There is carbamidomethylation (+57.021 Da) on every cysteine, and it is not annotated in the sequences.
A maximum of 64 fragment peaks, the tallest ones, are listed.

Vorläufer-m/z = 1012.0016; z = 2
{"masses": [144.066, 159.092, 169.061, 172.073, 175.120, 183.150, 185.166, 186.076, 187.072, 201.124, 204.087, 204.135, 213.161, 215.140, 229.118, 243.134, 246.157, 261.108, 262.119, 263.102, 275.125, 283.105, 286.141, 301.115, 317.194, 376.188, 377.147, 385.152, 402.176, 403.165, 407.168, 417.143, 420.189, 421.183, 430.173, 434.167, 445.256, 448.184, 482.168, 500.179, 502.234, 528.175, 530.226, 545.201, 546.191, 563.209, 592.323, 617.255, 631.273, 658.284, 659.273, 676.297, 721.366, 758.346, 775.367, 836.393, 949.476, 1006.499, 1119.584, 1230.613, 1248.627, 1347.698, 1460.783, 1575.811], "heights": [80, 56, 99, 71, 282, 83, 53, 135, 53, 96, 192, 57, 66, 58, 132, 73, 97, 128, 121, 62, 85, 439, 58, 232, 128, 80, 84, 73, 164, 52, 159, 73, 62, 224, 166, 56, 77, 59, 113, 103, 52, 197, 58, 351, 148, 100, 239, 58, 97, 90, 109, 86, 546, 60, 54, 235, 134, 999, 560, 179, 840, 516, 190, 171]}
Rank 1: EGNFDLVELGLDEFQAAR
Assignment confidence: near certain
Could also be: none
Calculated monoisotopic mass: 2021.9694 Da | Protein: Putative NAD(P) oxidoreductase, FAD-containing subunit (KsCSTR_29670, Q1Q5P1) | Position in protein: 470-487 | Organism: Kuenenia stuttgartiensis | Observed mass: 2021.989 Da | Residues whose order the peaks leave open: E1-G2
Fragment matches: 169.061 [b2-H2O], 172.073 [internal-GN], 175.120 [y1], 185.166 [internal-LV-CO], 187.072 [b2], 201.124 [internal-DL-CO], 213.161 [internal-LV], 215.140 [internal-EL-CO], 229.118 [internal-DL], 243.134 [internal-EL], 246.157 [y2], 262.119 [internal-NF], 263.102 [internal-FD], 283.105 [b3-H2O], 286.141 [internal-GLD], 301.115 [b3], 317.194 [y3], 376.188 [internal-FDL], 377.147 [internal-NFD], 420.189 [a4], 430.173 [b4-H2O], 434.167 [internal-GNFD], 445.256 [y4], 448.184 [b4], 545.201 [b5-H2O], 563.209 [b5], 592.323 [y5], 658.284 [b6-H2O], 659.273 [b6-NH3], 676.297 [b6], 721.366 [y6], 758.346 [b7-NH3], 775.367 [b7], 836.393 [y7], 949.476 [y8], 1006.499 [y9], 1119.584 [y10], 1230.613 [y11-H2O], 1248.627 [y11], 1347.698 [y12], 1460.783 [y13], 1575.811 [y14]

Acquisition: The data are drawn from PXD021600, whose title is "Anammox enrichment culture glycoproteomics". The study's record names Candidatus Kuenenia stuttgartensis and Candidatus Brocadia sapporoensis. Sample details: material: enrichment culture biomass. Cleavage enzyme: trypsin. Instrument: Q Exactive, HCD.